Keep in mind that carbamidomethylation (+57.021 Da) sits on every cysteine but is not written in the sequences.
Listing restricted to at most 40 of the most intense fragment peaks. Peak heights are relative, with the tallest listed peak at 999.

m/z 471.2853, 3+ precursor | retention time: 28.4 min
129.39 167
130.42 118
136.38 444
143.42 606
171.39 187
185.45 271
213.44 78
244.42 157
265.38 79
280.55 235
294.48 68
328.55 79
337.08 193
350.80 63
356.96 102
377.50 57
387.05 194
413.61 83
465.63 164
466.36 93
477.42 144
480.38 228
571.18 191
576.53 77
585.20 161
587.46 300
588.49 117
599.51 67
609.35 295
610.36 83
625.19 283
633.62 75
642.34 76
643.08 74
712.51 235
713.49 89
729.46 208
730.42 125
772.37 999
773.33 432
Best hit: QEIWRLKITPK
Confidence: 95%
Elemental formula: C66H110N18O16 | Precursor error: -0.5 ppm | Share of listed intensity explained: 6% | Backbone bonds with an ion: 3 of 10 | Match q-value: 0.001 | Source protein: Putative non-LTR retroelement reverse transcriptase (At2g01840, Q9SIS9) | Residues: 1386-1396 | Taxon: Arabidopsis thaliana
Fragment matches: 465.63 is precursor-H2O+++, 585.20 is b(9)++, 413.61 is b(6)++, 642.34 is y(10)++

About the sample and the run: Biological source: Arabidopsis thaliana. Affinity purification-mass spectrometry was used to identify proteins interacting with the Arabidopsis histone H3K4 methyltransferase SDG2 and the COMPASS-like subunit S2Lb. Immunoprecipitates from myc-SDG2 and S2Lb-GFP expressing seedlings were compared with wild-type seedling controls across biological replicates. Conditions of this sample: material: seedlings; time: 10 days old. The protein sample was treated with trypsin for digestion. Spectrometer: Orbitrap Fusion. Fragment masses are of low resolution, good to about 0.5 m/z.